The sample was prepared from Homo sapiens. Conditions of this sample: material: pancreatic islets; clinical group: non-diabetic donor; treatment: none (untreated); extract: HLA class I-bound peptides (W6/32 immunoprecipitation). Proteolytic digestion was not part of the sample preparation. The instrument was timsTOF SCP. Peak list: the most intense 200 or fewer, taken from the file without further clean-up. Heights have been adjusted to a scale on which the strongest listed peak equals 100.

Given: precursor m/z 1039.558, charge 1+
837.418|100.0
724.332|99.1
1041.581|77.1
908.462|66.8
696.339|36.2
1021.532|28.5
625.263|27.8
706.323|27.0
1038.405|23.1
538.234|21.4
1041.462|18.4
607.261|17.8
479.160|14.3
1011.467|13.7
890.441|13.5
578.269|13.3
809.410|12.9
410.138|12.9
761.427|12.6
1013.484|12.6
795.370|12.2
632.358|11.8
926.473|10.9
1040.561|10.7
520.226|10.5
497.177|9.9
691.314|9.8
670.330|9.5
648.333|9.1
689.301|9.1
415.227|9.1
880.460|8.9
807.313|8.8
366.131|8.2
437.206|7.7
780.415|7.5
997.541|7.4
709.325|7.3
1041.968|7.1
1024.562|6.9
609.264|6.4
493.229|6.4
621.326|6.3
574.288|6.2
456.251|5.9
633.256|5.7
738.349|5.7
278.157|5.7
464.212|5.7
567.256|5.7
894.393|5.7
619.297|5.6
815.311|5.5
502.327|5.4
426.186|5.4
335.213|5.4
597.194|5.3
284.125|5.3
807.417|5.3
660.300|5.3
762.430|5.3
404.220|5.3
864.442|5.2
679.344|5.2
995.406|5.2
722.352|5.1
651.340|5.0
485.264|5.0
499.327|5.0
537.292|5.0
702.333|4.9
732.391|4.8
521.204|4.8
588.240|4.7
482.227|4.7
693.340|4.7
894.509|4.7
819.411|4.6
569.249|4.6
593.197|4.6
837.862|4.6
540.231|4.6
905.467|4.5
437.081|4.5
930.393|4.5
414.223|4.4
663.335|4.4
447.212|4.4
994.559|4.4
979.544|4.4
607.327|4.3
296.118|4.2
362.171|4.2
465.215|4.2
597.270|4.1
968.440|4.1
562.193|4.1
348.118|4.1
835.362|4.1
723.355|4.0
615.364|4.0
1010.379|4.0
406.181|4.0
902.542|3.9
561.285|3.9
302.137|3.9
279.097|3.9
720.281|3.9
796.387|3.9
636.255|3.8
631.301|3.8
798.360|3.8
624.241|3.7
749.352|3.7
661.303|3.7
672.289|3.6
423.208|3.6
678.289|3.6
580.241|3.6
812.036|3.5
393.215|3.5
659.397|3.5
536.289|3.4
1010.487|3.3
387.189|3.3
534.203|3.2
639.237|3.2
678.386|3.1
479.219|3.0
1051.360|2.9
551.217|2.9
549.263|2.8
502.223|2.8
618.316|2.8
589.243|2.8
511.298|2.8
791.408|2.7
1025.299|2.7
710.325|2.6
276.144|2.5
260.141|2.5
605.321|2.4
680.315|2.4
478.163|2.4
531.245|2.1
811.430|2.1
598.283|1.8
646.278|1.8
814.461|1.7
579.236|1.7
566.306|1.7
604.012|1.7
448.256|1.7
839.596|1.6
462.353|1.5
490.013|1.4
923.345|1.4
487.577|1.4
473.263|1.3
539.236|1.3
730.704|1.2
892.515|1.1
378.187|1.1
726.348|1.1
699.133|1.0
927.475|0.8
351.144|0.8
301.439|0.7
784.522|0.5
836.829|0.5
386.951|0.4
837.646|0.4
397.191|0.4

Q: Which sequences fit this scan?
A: KMYDSVLAL, probability 99%

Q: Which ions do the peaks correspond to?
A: 837.418 (b7); 724.332 (b6); 908.462 (b8); 696.339 (a6); 1021.532 (p-H2O); 625.263 (b5); 706.323 (b6-H2O); 538.234 (b4); 607.261 (b5-H2O); 890.441 (b8-H2O); 410.138 (int. MYD); 520.226 (b4-H2O); 497.177 (int. MYDS); 880.460 (a8); 366.131 (int. YDS); 780.415 (y7); 502.327 (y5); 284.125 (int. DSV-H2O); 521.204 (b4-NH3); 819.411 (b7-H2O); 597.270 (a5); 348.118 (int. YDS-H2O); 302.137 (int. DSV); 423.208 (b3); 260.141 (b2); 598.283 (a5 isotope); 539.236 (b4 isotope)